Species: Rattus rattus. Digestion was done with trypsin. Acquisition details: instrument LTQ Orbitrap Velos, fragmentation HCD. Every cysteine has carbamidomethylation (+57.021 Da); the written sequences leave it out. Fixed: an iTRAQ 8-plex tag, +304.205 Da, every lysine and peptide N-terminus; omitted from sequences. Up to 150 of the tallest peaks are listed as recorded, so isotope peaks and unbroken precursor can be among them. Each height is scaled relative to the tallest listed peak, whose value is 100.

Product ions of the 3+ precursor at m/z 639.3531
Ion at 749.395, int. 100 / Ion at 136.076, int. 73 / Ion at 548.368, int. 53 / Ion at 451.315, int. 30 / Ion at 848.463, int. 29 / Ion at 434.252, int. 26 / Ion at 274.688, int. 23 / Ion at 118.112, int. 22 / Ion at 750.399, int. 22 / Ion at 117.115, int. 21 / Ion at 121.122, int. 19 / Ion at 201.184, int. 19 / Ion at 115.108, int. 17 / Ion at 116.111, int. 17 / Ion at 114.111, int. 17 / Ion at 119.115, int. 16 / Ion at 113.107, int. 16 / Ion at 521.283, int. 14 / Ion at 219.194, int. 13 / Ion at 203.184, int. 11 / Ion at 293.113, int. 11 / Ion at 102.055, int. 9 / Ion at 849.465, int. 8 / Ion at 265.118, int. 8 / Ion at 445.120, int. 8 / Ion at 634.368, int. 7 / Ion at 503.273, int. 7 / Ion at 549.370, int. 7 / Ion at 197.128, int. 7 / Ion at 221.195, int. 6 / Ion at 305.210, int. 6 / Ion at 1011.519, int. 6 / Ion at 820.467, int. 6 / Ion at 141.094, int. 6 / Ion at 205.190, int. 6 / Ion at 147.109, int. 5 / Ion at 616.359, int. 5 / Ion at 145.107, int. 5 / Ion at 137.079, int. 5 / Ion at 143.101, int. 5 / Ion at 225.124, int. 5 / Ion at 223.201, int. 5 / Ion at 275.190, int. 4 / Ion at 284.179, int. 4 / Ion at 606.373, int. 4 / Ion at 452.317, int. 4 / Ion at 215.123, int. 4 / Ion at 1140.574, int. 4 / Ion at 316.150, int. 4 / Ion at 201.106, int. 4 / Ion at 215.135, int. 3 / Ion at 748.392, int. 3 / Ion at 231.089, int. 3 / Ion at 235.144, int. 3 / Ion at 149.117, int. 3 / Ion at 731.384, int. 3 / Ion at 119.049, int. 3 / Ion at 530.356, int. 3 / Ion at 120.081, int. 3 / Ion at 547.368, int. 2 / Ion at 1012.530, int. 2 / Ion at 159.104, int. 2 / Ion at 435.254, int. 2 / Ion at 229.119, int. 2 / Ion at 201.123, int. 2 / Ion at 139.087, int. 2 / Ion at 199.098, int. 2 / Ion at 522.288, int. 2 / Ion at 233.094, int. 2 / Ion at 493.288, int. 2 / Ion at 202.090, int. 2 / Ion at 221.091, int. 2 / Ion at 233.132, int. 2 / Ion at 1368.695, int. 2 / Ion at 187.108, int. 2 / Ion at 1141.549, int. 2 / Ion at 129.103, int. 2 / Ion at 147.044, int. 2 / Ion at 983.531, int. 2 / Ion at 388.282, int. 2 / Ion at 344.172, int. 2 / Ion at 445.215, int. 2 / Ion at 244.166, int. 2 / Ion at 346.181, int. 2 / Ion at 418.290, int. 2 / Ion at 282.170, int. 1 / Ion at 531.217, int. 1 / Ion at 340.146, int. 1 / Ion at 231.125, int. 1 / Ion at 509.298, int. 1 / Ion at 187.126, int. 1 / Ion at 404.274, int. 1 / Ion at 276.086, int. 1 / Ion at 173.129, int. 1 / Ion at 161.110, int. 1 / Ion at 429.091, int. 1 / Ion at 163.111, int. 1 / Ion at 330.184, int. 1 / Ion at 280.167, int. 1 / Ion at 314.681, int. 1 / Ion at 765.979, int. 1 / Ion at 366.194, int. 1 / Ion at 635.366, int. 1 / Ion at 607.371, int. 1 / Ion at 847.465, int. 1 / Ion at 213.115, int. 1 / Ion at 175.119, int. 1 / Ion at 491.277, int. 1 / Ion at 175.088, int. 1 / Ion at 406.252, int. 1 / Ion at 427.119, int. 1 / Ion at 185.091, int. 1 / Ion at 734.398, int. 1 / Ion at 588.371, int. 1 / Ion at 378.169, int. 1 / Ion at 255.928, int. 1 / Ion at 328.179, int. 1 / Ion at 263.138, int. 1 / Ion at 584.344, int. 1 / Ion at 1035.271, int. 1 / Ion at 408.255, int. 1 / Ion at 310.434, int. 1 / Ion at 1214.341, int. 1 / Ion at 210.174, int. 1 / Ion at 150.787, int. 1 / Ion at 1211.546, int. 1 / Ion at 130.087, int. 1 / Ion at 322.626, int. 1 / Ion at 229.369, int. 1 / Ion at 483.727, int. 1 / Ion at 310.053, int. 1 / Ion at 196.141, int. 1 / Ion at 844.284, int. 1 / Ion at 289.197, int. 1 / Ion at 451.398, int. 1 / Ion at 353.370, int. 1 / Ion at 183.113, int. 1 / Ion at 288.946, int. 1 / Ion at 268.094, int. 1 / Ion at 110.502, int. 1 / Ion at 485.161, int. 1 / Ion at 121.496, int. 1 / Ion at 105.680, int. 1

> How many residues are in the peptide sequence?
The peptide has 11 residues.

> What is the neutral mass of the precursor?
Take the m/z, subtract 1.00728, multiply what remains by 3, and you get 1915.037 Da.

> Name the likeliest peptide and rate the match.
ESLDVYELDPK
Reliability: firm

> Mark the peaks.
102.055 (imm(E)) | 113.107 (tag reporter) | 114.111 (tag reporter) | 115.108 (tag reporter) | 116.111 (tag reporter) | 117.115 (tag reporter) | 118.112 (tag reporter) | 119.115 (tag reporter) | 121.122 (tag reporter) | 136.076 (imm(Y)) | 137.079 (imm(Y) isotope) | 173.129 (SL-CO internal) | 183.113 (SL-H2O internal) | 201.123 (SL internal) | 229.119 (LD internal) | 235.144 (VY-CO internal) | 263.138 (VY internal) | 265.118 (YE-CO internal) | 274.688 (y2++) | 275.190 (y2++ isotope) | 293.113 (YE internal) | 305.210 (cleaved tag) | 316.150 (SLD internal) | 378.169 (DVY internal) | 406.252 (a1) | 434.252 (b1) | 435.254 (b1 isotope) | 451.315 (y1) | 452.317 (y1 isotope) | 493.288 (a2) | 503.273 (b2-H2O) | 521.283 (b2) | 522.288 (b2 isotope) | 530.356 (y2-H2O) | 548.368 (y2) | 549.370 (y2 isotope) | 606.373 (a3) | 607.371 (a3 isotope) | 616.359 (b3-H2O) | 634.368 (b3) | 635.366 (b3 isotope) | 731.384 (b4-H2O) | 749.395 (b4) | 750.399 (b4 isotope) | 820.467 (a5) | 848.463 (b5) | 849.465 (b5 isotope) | 983.531 (a6) | 1011.519 (b6) | 1012.530 (b6 isotope) | 1140.574 (b7) | 1368.695 (b9)

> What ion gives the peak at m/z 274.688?
m/z 274.688: y2++, the last 2 residues (PK), charge 2+.

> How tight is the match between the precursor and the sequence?
The error is -1.3 ppm, given a calculated m/z of 639.3539.